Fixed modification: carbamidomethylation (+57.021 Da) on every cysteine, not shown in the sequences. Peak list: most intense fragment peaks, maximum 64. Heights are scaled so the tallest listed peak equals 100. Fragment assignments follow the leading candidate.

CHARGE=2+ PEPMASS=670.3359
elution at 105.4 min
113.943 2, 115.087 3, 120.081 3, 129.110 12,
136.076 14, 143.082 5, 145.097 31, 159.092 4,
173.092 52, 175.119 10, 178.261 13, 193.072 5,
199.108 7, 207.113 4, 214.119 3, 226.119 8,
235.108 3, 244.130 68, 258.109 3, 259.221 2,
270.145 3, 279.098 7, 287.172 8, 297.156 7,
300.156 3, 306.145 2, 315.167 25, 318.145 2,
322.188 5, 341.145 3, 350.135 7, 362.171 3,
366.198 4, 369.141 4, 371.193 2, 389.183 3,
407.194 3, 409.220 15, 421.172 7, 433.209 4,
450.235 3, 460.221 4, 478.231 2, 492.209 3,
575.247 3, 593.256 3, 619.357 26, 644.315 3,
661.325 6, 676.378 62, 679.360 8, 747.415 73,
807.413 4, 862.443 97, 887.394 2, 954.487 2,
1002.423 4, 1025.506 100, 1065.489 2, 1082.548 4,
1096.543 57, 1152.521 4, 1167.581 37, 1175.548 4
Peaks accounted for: 175.119 is y1 | 322.188 is y2 | 409.220 is y3 | 619.357 is y5 | 676.378 is y6 | 747.415 is y7 | 862.443 is y8 | 1025.506 is y9 | 1096.543 is y10 | 1167.581 is y11 | 173.092 is b2 | 244.130 is b3 | 315.167 is b4 | 478.231 is b5 | 593.256 is b6 | 226.119 is b3-H2O | 297.156 is b4-H2O | 460.221 is b5-H2O | 575.247 is b6-H2O | 145.097 is a2 | 287.172 is a4 | 450.235 is a5 | 661.325 is parent-H2O++ | 115.087 is int AA-CO | 143.082 is int AA | 207.113 is int AY-CO | 214.119 is int AAA | 235.108 is int AY | 279.098 is int YD | 306.145 is int AAY | 341.145 is int DAGP | 350.135 is int AYD | 421.172 is int AAYD | 120.081 is imm F | 136.076 is imm Y
Ranked matches:
1) TAAAYDAGPISFR (confidence 0.99)
Modifications: none; Molecular formula: C60H90N16O19; Monoisotopic mass: 1338.6568 Da; Mass error: +0.3 ppm; Share of listed intensity explained: 86%; Bond coverage: 10 of 12; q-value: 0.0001; Protein: 1-deoxy-D-xylulose-5-phosphate synthase (dxs, Q2KBR2); Location: 464-476; Taxon: Rhizobium etli; Order not fixed by the main ion series: T1-A2, P9-I10

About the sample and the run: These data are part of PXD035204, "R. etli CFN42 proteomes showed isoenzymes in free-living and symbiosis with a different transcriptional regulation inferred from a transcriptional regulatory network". The sample originates from Rhizobium etli CFN 42. The sample: strain: CFN42; material: free-living cells; setting: free-living culture; time: 6 h growth; medium: minimal medium with ammonium chloride and succinate. Digest: trypsin. Instrument: LTQ (fragmentation by HCD).